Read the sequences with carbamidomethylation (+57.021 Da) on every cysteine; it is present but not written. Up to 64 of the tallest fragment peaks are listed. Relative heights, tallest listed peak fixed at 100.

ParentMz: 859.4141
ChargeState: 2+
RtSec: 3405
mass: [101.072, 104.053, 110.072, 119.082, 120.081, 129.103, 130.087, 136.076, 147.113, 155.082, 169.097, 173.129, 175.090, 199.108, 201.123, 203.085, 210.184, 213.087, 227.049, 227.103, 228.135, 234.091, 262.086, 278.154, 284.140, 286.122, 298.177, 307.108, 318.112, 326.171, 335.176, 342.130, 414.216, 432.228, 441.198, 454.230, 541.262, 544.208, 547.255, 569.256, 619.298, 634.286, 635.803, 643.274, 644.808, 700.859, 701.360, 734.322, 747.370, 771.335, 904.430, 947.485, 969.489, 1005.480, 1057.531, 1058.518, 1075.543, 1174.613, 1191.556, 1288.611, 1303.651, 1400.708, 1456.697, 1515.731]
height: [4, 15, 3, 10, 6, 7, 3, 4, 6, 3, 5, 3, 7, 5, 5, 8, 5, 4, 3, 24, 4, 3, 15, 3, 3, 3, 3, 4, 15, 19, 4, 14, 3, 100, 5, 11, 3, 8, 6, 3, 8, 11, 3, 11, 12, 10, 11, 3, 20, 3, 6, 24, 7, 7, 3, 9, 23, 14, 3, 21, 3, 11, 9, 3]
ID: MADPEVQSILSDPGMK [0.99]
Modified residues: none; Calculated monoisotopic mass: 1716.8063 Da; Intensity explained: 75%; Cleavages seen: 13 of 15; Measured neutral mass: 1716.814 Da; Termini: one end was not made by the enzyme
Explained peaks: 101.072 (immonium Q); 104.053 (immonium M); 129.103 (y1-H2O+); 130.087 (y1-NH3+); 147.113 (y1+); 155.082 (internal PG); 173.129 (internal SI-CO); 175.090 (a2+); 199.108 (internal PE-CO); 201.123 (internal SI); 203.085 (b2+); 213.087 (internal DP); 227.103 (internal PE); 228.135 (internal VQ); 278.154 (y2+); 286.122 (internal PGM); 318.112 (b3+); 326.171 (internal PEV); 335.176 (y3+); 342.130 (internal DPE); 414.216 (y4-H2O+); 432.228 (y4+); 441.198 (internal DPEV); 454.230 (internal PEVQ); 541.262 (internal PEVQS); 544.208 (b5+); 547.255 (y5+); 634.286 (y6+); 643.274 (b6+); 700.859 (y13++); 701.360 (y13++ isotope); 747.370 (y7+); 771.335 (b7+); 947.485 (y9+); 1057.531 (y10-H2O+); 1058.518 (y10-NH3+); 1075.543 (y10+); 1174.613 (y11+); 1303.651 (y12+); 1400.708 (y13+); 1515.731 (y14+)

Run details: The sample analysed here came from Actinia fragacea. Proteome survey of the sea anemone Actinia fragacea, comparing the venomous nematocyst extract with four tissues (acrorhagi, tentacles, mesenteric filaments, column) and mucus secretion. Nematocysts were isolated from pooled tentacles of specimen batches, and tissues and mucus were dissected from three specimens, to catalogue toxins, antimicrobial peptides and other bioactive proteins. Conditions of this sample: extract: SDT buffer protein extract, trypsin digest. The protein sample was treated with trypsin for digestion. Spectra were acquired by HCD fragmentation; the instrument was Q Exactive HF.